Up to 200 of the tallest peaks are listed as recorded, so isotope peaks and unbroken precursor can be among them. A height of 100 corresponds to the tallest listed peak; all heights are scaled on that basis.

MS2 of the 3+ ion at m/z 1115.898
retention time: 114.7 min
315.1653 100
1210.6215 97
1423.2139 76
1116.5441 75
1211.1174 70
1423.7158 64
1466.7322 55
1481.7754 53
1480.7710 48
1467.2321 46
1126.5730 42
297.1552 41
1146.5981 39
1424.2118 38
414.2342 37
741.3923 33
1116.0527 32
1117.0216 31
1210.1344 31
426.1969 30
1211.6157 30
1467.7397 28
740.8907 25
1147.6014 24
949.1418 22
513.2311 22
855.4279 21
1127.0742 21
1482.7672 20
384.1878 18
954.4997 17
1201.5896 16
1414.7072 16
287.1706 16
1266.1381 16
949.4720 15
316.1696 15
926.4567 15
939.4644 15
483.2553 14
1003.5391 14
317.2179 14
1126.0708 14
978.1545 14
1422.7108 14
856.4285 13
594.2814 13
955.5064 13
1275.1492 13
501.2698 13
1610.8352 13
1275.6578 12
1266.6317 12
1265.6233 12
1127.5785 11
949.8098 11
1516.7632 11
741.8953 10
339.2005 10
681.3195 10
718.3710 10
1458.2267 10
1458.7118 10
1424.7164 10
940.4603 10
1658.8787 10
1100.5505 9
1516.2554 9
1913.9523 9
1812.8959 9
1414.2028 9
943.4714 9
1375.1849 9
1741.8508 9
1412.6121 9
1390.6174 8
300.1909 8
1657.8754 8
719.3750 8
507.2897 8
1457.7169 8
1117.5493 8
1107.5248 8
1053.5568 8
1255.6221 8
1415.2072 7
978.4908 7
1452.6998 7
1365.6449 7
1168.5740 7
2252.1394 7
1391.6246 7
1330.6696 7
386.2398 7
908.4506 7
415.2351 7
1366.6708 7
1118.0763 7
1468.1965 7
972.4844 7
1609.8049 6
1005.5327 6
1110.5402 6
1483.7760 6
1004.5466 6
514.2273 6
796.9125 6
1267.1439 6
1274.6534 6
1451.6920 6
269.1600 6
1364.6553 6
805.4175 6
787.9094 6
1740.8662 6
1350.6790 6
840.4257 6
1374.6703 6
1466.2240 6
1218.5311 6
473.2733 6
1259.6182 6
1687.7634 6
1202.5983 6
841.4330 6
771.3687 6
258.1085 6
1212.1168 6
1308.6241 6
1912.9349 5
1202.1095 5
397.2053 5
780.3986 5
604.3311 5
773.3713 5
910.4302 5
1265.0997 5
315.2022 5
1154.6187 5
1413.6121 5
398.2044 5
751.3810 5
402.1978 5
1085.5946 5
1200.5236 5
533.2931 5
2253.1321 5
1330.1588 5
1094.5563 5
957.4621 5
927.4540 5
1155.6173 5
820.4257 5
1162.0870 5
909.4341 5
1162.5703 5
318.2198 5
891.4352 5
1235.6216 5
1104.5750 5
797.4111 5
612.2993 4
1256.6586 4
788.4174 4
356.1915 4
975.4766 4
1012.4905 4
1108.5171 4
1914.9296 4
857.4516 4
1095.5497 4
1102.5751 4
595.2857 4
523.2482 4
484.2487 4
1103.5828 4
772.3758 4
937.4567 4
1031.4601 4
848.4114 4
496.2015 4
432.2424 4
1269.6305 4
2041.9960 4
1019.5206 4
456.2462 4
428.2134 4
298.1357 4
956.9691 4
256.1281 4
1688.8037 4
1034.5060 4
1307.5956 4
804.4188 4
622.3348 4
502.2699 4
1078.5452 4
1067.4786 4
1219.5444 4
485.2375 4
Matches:
1. NSLVSPAQEPAPLQ(+0.98)TAMEPQTTVVHNATDGIK, probability 80%
2. NSLVSPAQEPAPLQTAMEPQTTVVHNATDGIK as its M+1 isotope, probability 5%
Measured neutral mass: 3344.672 Da
What each peak is for the leading candidate:
- internal SPA, 256.1281
- internal QE, 258.1085
- a3, 287.1706
- b3-H2O, 297.1552
- b3-NH3, 298.1357
- y3-NH3, 300.1909
- b3, 315.1653
- b3 isotope, 316.1696
- y3, 317.2179
- y3 isotope, 318.2198
- internal SPAQ, 384.1878
- a4, 386.2398
- b4-NH3, 397.2053
- b4, 414.2342
- b4 isotope, 415.2351
- internal PAQE, 426.1969
- y8^2+, 428.2134
- y4, 432.2424
- a5, 473.2733
- b5-H2O, 483.2553
- b5-NH3, 484.2487
- b5, 501.2698
- b5 isotope, 502.2699
- internal PAQEP, 523.2482
- y5, 533.2931
- y6, 604.3311
- y7, 718.3710
- y7 isotope, 719.3750
- y14^2+, 740.8907
- y14^2+ isotope, 741.3923
- y14^2+ 2nd isotope, 741.8953
- b8-NH3, 780.3986
- y15-NH3^2+, 796.9125
- y15-NH3^2+ isotope, 797.4111
- y15^2+, 805.4175
- y8, 855.4279
- y8 isotope, 856.4285
- b9-H2O, 908.4506
- b9-NH3, 909.4341
- b9-NH3 isotope, 910.4302
- b9, 926.4567
- b9 isotope, 927.4540
- y9-NH3, 937.4567
- y9, 954.4997
- y9 isotope, 955.5064
- y18^2+, 956.9691
- y19-H2O^2+, 1012.4905
- y10, 1053.5568
- b11, 1094.5563
- y21^2+, 1126.5730
- y21^2+ isotope, 1127.0742
- y21^2+ 2nd isotope, 1127.5785
- y11, 1154.6187
- y11 isotope, 1155.6173
- y22^2+, 1162.0870
- y23-H2O^2+, 1201.5896
- y23-NH3^2+, 1202.1095
- y23^2+, 1210.6215
- y23^2+ isotope, 1211.1174
- y23^2+ 2nd isotope, 1211.6157
- y23^2+ 3rd isotope, 1212.1168
- y24^2+, 1275.1492
- y24^2+ isotope, 1275.6578
- y25-H2O^2+, 1330.1588
- y25-H2O^2+ isotope, 1330.6696
- y13-NH3, 1366.6708
- y26^2+, 1374.6703
- y27-H2O^2+, 1414.2028
- y27-H2O^2+ isotope, 1414.7072
- y27-H2O^2+ 2nd isotope, 1415.2072
- y27^2+, 1423.2139
- y27^2+ isotope, 1423.7158
- y27^2+ 2nd isotope, 1424.2118
- y27^2+ 3rd isotope, 1424.7164
- b28^2+, 1457.7169
- b28^2+ isotope, 1458.2267
- y28^2+, 1466.7322
- y28^2+ isotope, 1467.2321
- y28^2+ 2nd isotope, 1467.7397
- y14, 1480.7710
- y14 isotope, 1481.7754
- y14 2nd isotope, 1482.7672
- y14 3rd isotope, 1483.7760
- y29^2+, 1516.2554
- y29^2+ isotope, 1516.7632
- y15, 1609.8049
- y16, 1740.8662
- y18, 1912.9349
- y18 isotope, 1913.9523
- y19, 2041.9960
- y21, 2252.1394
- y21 isotope, 2253.1321

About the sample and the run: The study's record names Homo sapiens and Mus musculus. Digestion was done with trypsin. For these measurements the instrument was Q Exactive.